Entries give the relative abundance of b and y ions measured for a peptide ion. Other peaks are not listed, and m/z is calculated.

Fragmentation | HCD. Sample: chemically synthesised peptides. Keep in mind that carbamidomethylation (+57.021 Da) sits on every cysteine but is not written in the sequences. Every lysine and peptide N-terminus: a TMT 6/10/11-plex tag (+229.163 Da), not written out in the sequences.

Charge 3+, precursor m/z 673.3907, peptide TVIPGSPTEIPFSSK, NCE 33
331.218|2.0 b1+
376.276|10.0 y1+
397.734|22.0 y5++
430.286|8.0 b2+
454.276|3.0 y6++
463.308|10.0 y2+
543.370|61.0 b3+
550.340|28.0 y3+
697.408|19.0 y4+
784.477|41.0 b6+
794.461|100.0 y5+
907.545|2.0 y6+
1111.620|22.0 b9+
1224.704|9.0 b10+

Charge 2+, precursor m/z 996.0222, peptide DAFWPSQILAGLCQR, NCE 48
175.119|17.0 y1+
303.178|5.0 y2+
345.197|100.0 b1+
416.234|79.0 b2+
463.208|3.0 y3+
563.303|38.0 b3+
576.292|1.0 y4+
633.314|4.0 y5+
704.351|3.0 y6+
749.382|12.0 b4+
817.435|3.0 y7+
930.519|1.0 y8+
1242.662|3.0 y11+

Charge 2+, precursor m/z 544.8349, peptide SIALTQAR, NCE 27
175.119|100.0 y1+
317.202|57.1 b1+
430.286|28.6 b2+
475.262|14.3 y4+
501.323|42.8 b3+
588.346|14.3 y5+
614.407|71.4 b4+
659.383|42.8 y6+
715.455|28.6 b5+
772.468|28.6 y7+
843.514|28.6 b6+
914.551|28.6 b7+